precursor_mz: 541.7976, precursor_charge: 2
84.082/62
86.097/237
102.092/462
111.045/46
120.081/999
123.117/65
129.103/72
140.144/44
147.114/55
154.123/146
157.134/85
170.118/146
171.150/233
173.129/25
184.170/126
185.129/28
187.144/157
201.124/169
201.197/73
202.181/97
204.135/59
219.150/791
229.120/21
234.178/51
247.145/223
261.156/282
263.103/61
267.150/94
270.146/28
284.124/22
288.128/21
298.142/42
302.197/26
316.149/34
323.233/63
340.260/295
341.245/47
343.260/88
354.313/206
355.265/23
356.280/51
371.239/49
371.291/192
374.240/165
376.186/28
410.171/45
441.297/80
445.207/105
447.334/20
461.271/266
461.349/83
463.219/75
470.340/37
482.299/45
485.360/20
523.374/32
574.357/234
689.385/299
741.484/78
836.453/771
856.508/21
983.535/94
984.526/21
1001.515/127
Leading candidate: VFFDISIGGK (prob. 99%)
Mods: none
Calculated mass: 1081.5808 Da
Intensity explained: 57%
Order not fixed by the main ion series: V1-F2
Fragment matches:
84.082/62 (K-NH3 immonium)
86.097/237 (L/I immonium)
102.092/462 (none)
111.045/46 (none)
120.081/999 (F immonium)
123.117/65 (none)
129.103/72 (y1-H2O)
140.144/44 (none)
147.114/55 (y1)
154.123/146 (none)
157.134/85 (none)
170.118/146 (none)
171.150/233 (none)
173.129/25 (internal IS-CO)
184.170/126 (none)
185.129/28 (none)
187.144/157 (none)
201.124/169 (internal IS)
201.197/73 (none)
202.181/97 (none)
204.135/59 (y2)
219.150/791 (a2)
229.120/21 (internal DI)
234.178/51 (none)
247.145/223 (b2)
261.156/282 (y3)
263.103/61 (internal FD)
267.150/94 (none)
270.146/28 (none)
284.124/22 (none)
288.128/21 (none)
298.142/42 (internal DIS-H2O)
302.197/26 (none)
316.149/34 (internal DIS)
323.233/63 (none)
340.260/295 (none)
341.245/47 (none)
343.260/88 (none)
354.313/206 (none)
355.265/23 (none)
356.280/51 (none)
371.239/49 (none)
371.291/192 (none)
374.240/165 (y4)
376.186/28 (internal FDI)
410.171/45 (internal FFD)
441.297/80 (none)
445.207/105 (none)
447.334/20 (none)
461.271/266 (y5)
461.349/83 (none)
463.219/75 (internal FDIS)
470.340/37 (none)
482.299/45 (none)
485.360/20 (none)
523.374/32 (none)
574.357/234 (y6)
689.385/299 (y7)
741.484/78 (none)
836.453/771 (y8)
856.508/21 (none)
983.535/94 (none)
984.526/21 (none)
1001.515/127 (none)

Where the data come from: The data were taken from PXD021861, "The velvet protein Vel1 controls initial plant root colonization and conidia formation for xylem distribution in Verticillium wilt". The origin of the sample is Verticillium dahliae JR2. Sample details: strain: JR2; material: mycelium; medium: potato dextrose medium; time: 72 h growth; extract: GFP-Trap affinity pull-down. Enzyme used for proteolysis: trypsin. Data were collected on Q Exactive HF. Multiply charged fragments may be listed at their singly charged m/z, since the data were charge-deconvoluted.